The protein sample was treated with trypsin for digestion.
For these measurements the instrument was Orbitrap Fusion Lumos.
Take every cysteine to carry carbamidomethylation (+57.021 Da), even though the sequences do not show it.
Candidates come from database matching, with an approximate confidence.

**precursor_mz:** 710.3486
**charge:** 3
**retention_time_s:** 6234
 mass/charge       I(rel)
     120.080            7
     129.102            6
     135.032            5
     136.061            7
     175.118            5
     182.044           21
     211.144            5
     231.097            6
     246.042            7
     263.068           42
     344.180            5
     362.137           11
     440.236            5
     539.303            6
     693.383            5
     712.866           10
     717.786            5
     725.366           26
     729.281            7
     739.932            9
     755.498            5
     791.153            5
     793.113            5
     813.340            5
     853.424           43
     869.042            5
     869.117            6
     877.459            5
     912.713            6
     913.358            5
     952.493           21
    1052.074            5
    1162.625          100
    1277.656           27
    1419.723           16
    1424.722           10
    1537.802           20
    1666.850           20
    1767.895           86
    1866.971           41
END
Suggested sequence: DM[Oxidation]VTELFDPLVQGEVQHR, probability 99%
Modifications: oxidation on M2; Elemental formula: C92H145N25O31S; Calculated mass: 2128.0259 Da; Mass error: -0.9 ppm; Share of listed intensity explained: 78%; Backbone bonds with an ion: 13 of 17; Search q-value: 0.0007; Stretches of unproven order: D1-M2, P9-L10, G13-E14, Q16-H17
Ion assignments: 1162.625 = y10 | 1767.895 = y15 | 853.424 = y7 | 263.068 = b2 | 1866.971 = y16 | 1277.656 = y11 | 725.366 = y6 | 952.493 = y8 | 1666.850 = y14 | 1537.802 = y13 | 362.137 = b3 | 712.866 = y12²⁺ | 1424.722 = y12 | 120.080 = F immonium | 231.097 = TE internal | 539.303 = y4 | 175.118 = y1 | 440.236 = y3 | 344.180 = TEL internal | 211.144 = PL internal